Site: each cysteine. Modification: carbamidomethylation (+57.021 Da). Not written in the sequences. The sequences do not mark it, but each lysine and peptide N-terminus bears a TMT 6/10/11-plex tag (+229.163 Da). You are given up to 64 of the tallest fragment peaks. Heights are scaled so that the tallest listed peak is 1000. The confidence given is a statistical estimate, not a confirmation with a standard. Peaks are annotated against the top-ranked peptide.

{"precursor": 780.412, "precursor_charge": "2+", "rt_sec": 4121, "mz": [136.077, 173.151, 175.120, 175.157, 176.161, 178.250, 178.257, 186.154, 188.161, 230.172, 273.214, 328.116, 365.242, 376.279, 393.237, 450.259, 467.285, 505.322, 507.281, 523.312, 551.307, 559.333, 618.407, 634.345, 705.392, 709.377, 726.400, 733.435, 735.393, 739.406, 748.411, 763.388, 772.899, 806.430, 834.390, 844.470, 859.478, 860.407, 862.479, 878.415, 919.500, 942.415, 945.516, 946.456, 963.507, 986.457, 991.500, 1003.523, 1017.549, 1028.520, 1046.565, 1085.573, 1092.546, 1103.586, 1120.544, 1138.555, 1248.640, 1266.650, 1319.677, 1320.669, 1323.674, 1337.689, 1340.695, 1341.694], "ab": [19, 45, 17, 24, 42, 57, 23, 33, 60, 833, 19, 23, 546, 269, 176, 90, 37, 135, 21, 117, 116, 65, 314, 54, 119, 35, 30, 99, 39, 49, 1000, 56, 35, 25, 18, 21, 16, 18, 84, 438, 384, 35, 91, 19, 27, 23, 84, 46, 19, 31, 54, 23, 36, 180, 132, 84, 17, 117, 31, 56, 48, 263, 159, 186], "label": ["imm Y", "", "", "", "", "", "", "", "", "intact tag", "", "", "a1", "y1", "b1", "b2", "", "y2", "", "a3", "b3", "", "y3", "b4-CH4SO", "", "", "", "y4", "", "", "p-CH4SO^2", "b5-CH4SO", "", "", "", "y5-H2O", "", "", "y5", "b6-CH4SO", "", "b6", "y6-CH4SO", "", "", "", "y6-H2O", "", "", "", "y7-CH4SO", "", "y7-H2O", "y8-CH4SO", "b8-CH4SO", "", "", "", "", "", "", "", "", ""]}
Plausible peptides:
#1 YGTM(ox)EDLEK (very high)
Modified residues: oxidation on M4 | Monoisotopic mass: 1558.7955 Da | Matched intensity: 68% | Backbone bonds with an ion: 8 of 8 | Protein match: DNA ligase (ligA, B8FP44) | Species: Desulfitobacterium hafniense | Neutral mass: 1558.809 Da | Order not fixed by the main ion series: none

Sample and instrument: This one is from Desulfitobacterium hafniense DCB-2. Sample conditions: strain: DCB-2; material: cells; extract: OFF-Gel peptide fraction; fraction: 01. Protease used: trypsin. Spectra were acquired by HCD fragmentation; the instrument was Orbitrap Fusion Lumos.